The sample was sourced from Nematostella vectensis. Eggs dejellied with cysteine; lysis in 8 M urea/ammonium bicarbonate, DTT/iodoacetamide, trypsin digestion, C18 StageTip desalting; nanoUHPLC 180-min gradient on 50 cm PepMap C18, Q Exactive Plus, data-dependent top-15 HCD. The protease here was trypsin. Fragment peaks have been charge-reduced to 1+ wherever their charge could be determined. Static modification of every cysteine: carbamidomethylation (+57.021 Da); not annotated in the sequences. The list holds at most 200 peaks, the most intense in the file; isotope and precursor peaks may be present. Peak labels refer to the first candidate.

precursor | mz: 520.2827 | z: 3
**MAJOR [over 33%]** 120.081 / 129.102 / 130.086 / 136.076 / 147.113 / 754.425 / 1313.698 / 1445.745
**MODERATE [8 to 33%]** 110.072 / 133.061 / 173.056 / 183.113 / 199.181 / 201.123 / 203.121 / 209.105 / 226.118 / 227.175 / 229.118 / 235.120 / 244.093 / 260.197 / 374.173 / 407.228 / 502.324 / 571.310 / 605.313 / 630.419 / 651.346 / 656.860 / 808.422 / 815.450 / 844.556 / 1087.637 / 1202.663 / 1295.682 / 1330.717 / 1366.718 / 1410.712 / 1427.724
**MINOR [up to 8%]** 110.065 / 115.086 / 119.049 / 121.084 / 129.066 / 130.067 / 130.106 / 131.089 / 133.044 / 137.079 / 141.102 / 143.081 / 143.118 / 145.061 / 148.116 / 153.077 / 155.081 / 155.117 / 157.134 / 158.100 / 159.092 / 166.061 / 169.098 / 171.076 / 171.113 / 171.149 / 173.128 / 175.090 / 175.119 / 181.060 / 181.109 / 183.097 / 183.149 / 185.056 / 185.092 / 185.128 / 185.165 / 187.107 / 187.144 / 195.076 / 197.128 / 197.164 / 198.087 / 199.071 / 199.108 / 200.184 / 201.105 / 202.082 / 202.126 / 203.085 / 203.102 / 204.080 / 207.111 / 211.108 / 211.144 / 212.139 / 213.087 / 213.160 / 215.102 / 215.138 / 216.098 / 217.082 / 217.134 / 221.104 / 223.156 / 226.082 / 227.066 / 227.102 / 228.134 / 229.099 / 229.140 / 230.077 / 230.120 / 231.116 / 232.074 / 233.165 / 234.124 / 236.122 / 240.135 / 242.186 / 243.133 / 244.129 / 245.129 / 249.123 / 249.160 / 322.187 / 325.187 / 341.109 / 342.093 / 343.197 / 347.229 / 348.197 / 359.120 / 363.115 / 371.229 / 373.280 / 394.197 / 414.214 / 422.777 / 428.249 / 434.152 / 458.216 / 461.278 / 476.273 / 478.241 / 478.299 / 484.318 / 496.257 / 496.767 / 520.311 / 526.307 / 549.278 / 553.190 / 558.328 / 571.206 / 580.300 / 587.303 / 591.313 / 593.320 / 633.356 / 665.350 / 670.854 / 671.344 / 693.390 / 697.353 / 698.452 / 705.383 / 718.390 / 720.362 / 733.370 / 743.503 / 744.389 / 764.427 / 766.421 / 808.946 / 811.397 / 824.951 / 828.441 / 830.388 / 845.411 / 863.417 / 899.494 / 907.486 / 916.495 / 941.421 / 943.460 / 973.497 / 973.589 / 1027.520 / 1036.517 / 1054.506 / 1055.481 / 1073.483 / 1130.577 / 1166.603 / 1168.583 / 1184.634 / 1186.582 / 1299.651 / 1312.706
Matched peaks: 129.10 = y1-H2O; 130.09 = y1-NH3; 130.11 = y1-H2O iso1; 131.09 = y1-NH3 iso1; 147.11 = y1; 148.12 = y1 iso1; 187.14 = y3²⁺; 201.12 = a2; 202.13 = a2 iso1; 211.11 = b2-H2O; 229.12 = b2; 230.12 = b2 iso1; 242.19 = y2-H2O; 260.20 = y2; 359.12 = DQD internal; 371.23 = LKE internal; 373.28 = y3; 422.78 = y7²⁺; 478.30 = y8-H2O²⁺; 484.32 = y4-H2O; 502.32 = y4; 593.32 = y10-NH3²⁺; 630.42 = y5; 656.86 = y11-H2O²⁺; 743.50 = y6; 844.56 = y7; 973.59 = y8; 1087.64 = y9; 1202.66 = y10; 1299.65 = b11; 1312.71 = y11-H2O; 1313.70 = y11-NH3; 1330.72 = y11; 1445.75 = y12
Peptide: LDQDNETLKEILK
Confidence in the match: very high
Chemical formula: C67H115N17O25 | Calculated monoisotopic mass: 1557.8250 Da | Share of listed intensity explained: 39% | Cleavages seen: 12 of 12 | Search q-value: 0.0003 | Protein match: PDZ GRASP-type domain-containing protein (NEMVEDRAFT_v1g80798, A7RGG6) | Measured neutral mass: 1557.826 Da | Order not shown by the fragments: none